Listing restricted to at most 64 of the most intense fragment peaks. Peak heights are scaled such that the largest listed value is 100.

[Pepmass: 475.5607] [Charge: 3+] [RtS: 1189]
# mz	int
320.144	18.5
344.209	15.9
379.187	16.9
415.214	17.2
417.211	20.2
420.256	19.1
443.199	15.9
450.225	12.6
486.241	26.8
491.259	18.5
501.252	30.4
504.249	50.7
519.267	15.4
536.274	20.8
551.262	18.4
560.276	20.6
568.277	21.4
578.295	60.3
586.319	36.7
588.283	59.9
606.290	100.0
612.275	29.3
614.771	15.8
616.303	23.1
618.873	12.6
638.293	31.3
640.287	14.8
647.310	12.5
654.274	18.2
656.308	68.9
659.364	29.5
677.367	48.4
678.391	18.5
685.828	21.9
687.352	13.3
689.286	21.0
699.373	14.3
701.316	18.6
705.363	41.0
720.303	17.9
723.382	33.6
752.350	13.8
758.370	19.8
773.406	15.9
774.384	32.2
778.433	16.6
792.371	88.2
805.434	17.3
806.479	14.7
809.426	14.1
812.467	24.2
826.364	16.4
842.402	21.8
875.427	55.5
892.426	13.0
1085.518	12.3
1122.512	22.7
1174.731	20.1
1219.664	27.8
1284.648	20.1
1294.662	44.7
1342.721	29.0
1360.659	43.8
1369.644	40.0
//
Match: RGAFSSVS[Dehydrated]M[Oxidation]SGGAGR (confidence 0.40)
Neutral mass: 1423.660 Da
Labelled peaks:
379.19: b8-NH3 2+
486.24: y6-H2O
501.25: b5-H2O
504.25: y6
519.27: b5
588.28: b6-H2O
606.29: b6
656.31: y8-CH4SO
677.37: a7
687.35: b7-H2O
705.36: b7
720.30: y8
774.38: b8
842.40: y10-CH4SO

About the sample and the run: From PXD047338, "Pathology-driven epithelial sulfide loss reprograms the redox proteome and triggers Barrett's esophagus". Material from Homo sapiens was analysed. The peptides result from digestion with trypsin. The peptides were measured on timsTOF Pro 2.